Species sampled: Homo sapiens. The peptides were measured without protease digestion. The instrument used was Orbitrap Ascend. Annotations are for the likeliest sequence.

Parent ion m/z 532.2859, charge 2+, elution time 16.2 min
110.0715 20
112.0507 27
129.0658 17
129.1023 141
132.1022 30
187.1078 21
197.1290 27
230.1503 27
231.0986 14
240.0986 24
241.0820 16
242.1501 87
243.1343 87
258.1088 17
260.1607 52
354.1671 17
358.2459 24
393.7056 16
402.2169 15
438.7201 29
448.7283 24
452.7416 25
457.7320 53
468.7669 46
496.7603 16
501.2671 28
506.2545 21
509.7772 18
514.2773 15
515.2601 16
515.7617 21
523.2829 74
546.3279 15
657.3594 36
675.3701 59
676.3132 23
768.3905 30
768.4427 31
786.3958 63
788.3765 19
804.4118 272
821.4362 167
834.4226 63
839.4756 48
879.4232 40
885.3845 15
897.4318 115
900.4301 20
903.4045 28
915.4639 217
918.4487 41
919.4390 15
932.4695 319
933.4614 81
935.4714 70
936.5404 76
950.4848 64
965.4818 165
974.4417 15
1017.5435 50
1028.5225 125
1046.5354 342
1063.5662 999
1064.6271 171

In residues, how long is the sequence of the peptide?
The peptide is 9 residues long.

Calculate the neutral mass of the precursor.
1062.557 Da, calculated as (m/z − 1.00728) × 2.

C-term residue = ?
It is leucine or isoleucine (L/I).

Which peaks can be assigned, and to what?
y1	132.1022
y2	260.1607
y7	834.4226
y8	935.4714
b2	230.1503
b3	358.2459
b5	546.3279
b6	675.3701
b7	804.4118
b8	932.4695
y2-H2O	242.1501
y2-NH3	243.1343
y8-NH3	918.4487
b6-H2O	657.3594
b7-H2O	786.3958
b7-H2O 2+	393.7056
b8-H2O 2+	457.7320
precursor-H2O 2+	523.2829
precursor	1063.5662

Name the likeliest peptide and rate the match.
KTKSTEEQL [0.99]